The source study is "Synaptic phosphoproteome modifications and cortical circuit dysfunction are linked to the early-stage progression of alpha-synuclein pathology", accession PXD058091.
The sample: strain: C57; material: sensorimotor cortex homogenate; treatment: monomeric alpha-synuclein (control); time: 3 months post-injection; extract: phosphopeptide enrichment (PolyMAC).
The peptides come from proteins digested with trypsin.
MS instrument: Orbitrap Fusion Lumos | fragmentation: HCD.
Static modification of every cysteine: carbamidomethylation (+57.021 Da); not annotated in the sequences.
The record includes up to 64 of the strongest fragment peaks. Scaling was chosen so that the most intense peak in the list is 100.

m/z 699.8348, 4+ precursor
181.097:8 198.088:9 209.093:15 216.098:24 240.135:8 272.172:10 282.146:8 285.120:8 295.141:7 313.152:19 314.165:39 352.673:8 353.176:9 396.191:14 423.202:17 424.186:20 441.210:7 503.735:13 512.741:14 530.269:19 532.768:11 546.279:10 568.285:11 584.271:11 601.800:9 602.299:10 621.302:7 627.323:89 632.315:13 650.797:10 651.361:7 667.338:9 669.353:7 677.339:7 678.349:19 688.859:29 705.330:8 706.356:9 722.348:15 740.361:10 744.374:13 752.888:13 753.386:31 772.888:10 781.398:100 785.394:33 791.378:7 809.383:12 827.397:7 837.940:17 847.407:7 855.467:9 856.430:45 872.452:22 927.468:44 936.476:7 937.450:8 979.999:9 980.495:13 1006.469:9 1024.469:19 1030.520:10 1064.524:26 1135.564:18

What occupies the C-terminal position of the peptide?
Arginine, symbol R.

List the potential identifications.
QPSQPTTSQS(+79.97)LGQLQAHAASAPGSNPR
Assignment confidence: good, 90%
Alternatives: QPSQPTTS(+79.97)QSLGQLQAHAASAPGSNPR (speculative, 10%)

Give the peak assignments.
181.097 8 n/a
198.088 9 int SQ-H2O
209.093 15 b2-NH3+
216.098 24 int SQ
240.135 8 n/a
272.172 10 y2+
282.146 8 n/a
285.120 8 n/a
295.141 7 b3-H2O+
313.152 19 b3+
314.165 39 y6++
352.673 8 n/a
353.176 9 n/a
396.191 14 n/a
423.202 17 b4-H2O+
424.186 20 b4-NH3+
441.210 7 b4+
503.735 13 n/a
512.741 14 n/a
530.269 19 y5+
532.768 11 y11++
546.279 10 n/a
568.285 11 y12++
584.271 11 n/a
601.800 9 n/a
602.299 10 n/a
621.302 7 b6-H2O+
627.323 89 y6+
632.315 13 y13++
650.797 10 n/a
651.361 7 n/a
667.338 9 n/a
669.353 7 n/a
677.339 7 n/a
678.349 19 n/a
688.859 29 y14++
705.330 8 n/a
706.356 9 n/a
722.348 15 b7-H2O+
740.361 10 b7+
744.374 13 y15-NH3++
752.888 13 y15++
753.386 31 n/a
772.888 10 y16-NH3++
781.398 100 y16++
785.394 33 y8+
791.378 7 n/a
809.383 12 b8-H2O+
827.397 7 b8+
837.940 17 y17++
847.407 7 n/a
855.467 9 n/a
856.430 45 y9+
872.452 22 y18-H3PO4++
927.468 44 y10+
936.476 7 y19-H3PO4++
937.450 8 n/a
979.999 9 y20-H3PO4++
980.495 13 y20-H3PO4++ 13C
1006.469 9 b19++
1024.469 19 b10-H3PO4+
1030.520 10 y21-H3PO4++
1064.524 26 y11+
1135.564 18 y12+

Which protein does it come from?
Isoform 4 of Synaptotagmin-7 (Syt7, Q9R0N7-4), residues 120 to 146 (not unique: other genes encoding it, 3).

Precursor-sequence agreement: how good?
Calculated m/z 699.8320 implies an error of +4.0 ppm.

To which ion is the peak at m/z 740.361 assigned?
The ion observed at m/z 740.361 is b7+. It represents the first 7 residues (QPSQPTT), charge 1+.